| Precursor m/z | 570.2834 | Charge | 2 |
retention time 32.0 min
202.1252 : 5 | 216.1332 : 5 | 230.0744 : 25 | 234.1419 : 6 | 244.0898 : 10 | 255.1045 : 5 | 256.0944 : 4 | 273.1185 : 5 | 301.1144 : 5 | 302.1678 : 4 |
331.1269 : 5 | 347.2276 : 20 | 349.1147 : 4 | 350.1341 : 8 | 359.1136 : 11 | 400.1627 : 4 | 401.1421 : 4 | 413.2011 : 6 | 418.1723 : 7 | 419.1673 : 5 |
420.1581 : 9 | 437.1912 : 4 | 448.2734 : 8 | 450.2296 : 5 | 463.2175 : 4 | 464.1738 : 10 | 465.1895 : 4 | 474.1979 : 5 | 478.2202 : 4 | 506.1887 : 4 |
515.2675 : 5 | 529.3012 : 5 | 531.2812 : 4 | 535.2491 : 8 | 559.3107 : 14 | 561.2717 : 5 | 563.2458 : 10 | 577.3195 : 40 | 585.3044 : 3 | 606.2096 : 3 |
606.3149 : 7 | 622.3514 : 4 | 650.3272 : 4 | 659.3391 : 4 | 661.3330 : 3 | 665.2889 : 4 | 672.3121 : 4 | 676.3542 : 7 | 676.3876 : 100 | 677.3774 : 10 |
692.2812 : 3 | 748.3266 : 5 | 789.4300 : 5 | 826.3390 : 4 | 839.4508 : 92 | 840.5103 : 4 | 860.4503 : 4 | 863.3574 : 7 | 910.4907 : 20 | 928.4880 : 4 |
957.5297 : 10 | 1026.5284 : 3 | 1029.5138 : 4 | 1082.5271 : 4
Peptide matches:
1. GGDAYVETLSK (prob. 0.99)
Elemental formula: C49H78N12O19 | Backbone bonds with an ion: 8 of 10
Annotation:
mz,ion
234.1419,y_2
347.2276,y_3
448.2734,y_4
577.3195,y_5
676.3876,y_6
839.4508,y_7
910.4907,y_8
1082.5271,y_10
230.0744,b_3
301.1144,b_4
464.1738,b_5
563.2458,b_6
692.2812,b_7
216.1332,y_2-H2O
559.3107,y_5-H2O
273.1185,a_4
535.2491,a_6
561.2717,precursor-H2O(2+)
244.0898,int GDA
302.1678,int TLS
350.1341,int DAY
463.2175,int AYVE

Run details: Sample: Flavobacterium johnsoniae. Recorded for this sample: medium: CYE medium. Protein cleavage by trypsin. Measurements were performed with timsTOF Pro as the instrument.